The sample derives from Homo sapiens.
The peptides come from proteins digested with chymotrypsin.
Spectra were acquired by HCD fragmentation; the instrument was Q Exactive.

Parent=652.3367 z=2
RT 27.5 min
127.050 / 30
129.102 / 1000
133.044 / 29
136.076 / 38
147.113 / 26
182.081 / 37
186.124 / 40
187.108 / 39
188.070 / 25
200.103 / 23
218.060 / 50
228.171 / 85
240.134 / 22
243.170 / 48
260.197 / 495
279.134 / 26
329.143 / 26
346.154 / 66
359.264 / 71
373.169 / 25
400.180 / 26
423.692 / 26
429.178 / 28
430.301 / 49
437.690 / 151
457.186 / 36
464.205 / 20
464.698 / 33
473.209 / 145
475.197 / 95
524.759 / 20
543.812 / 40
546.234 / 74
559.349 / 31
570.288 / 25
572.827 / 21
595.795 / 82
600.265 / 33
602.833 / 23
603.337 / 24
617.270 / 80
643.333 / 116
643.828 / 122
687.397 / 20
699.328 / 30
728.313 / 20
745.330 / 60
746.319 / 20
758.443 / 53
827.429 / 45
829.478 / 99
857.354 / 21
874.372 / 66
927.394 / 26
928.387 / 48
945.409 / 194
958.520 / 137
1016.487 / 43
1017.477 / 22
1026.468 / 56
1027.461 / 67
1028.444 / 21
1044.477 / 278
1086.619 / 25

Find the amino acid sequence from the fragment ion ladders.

Precursor: m/z 652.3367; charge: 2+; neutral mass: 1302.659 Da.

y series (read from the C-terminus; start 19.018, water plus a proton):
y2 260.197: +241.179 = a mass that would fit K + L/I
y3 359.264: +99.067 = V
y4 430.301: +71.037 = A
y5 559.349: +129.048 = E
y6 687.397: +128.048 = Q
y7 758.443: +71.046 = A
y8 829.478: +71.035 = A
y9 958.520: +129.042 = E
y10 1086.619: +128.099 = K
What is left from the last y ion to MH+: 217.05 = a mass that would fit C(+57.02) + G

We read the b series from the N-terminus, starting from a proton (1.007):
b2 218.060: +217.053 = a mass that would fit C(+57.02) + G
b3 346.154: +128.094 = K
b4 475.197: +129.043 = E
b5 546.234: +71.037 = A
b6 617.270: +71.036 = A
b7 745.330: +128.060 = Q
b8 874.372: +129.042 = E
b9 945.409: +71.037 = A
b10 1044.477: +99.068 = V
Gap from the last b ion to MH+ - H2O: 241.18 = a mass that would fit K + L/I

Result: (217.053 Da)KEAAQEAV(241.179 Da), incomplete where a mass is shown.

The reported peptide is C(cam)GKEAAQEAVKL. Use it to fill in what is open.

217.053 = C(cam)G (calculated 217.052)
241.179 = KL (calculated 241.179)
Total: 1302.660 Da calculated, 1302.659 Da from the precursor.

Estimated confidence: very strong
Fragment annotation:
m/z 260.197: y2+
m/z 1044.477: b10+
m/z 945.409: b9+
m/z 437.690: b8++
m/z 473.209: b9++
m/z 958.520: y9+
m/z 643.828: p-NH3++
m/z 643.333: p-H2O++
m/z 829.478: y8+
m/z 475.197: b4+
m/z 228.171: VK internal
m/z 617.270: b6+
m/z 546.234: b5+
m/z 359.264: y3+
m/z 874.372: b8+
m/z 346.154: b3+
m/z 745.330: b7+
m/z 1026.468: b10-H2O+
m/z 758.443: y7+
m/z 218.060: b2+
m/z 430.301: y4+
m/z 243.170: y2-NH3+
m/z 928.387: b9-NH3+
m/z 1016.487: a10+
m/z 543.812: y10++
m/z 186.124: GK internal
m/z 457.186: b4-H2O+
m/z 464.698: b9-NH3++
m/z 559.349: y5+
m/z 133.044: a1+
m/z 429.178: b8-NH3++
m/z 329.143: AQE internal
m/z 400.180: EAAQ internal
m/z 927.394: b9-H2O+
m/z 373.169: b7++
m/z 1086.619: y10+
m/z 200.103: AQ internal
m/z 464.205: b9-H2O++
m/z 687.397: y6+